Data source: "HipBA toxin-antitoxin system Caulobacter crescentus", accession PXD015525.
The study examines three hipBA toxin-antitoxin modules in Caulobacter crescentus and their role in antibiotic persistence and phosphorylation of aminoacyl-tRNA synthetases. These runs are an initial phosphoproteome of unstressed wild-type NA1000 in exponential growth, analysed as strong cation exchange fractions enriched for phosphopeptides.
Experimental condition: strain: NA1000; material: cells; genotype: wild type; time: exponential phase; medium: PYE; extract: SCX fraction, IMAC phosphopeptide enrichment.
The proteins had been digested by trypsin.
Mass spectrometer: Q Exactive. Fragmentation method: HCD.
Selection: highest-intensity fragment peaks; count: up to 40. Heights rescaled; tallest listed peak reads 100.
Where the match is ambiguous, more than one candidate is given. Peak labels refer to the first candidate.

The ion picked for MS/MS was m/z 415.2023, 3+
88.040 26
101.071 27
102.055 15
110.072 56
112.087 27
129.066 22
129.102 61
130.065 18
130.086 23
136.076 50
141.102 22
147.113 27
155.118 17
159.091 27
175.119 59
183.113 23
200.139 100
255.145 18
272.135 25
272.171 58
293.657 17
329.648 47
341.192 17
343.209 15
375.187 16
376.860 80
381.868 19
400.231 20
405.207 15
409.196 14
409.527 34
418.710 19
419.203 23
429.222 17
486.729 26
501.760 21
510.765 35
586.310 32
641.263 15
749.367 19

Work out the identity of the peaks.
175.12 y1 +R
272.17 y2 +P
400.23 y3 +Q
586.31 y4 +W
293.66 y4^2+
429.22 y6^2+ +RD
376.86 y8^3+ +RD
272.14 b2 +DR
329.65 b5^2+ +DRD
255.15 y2-NH3
641.26 b5-NH3
88.04 a1
409.20 parent-H2O^3+
409.53 parent-NH3^3+
101.07 immonium Q
112.09 immonium R-NH3
159.09 immonium W

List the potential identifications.
DRDRDWQPR
ID confidence: confident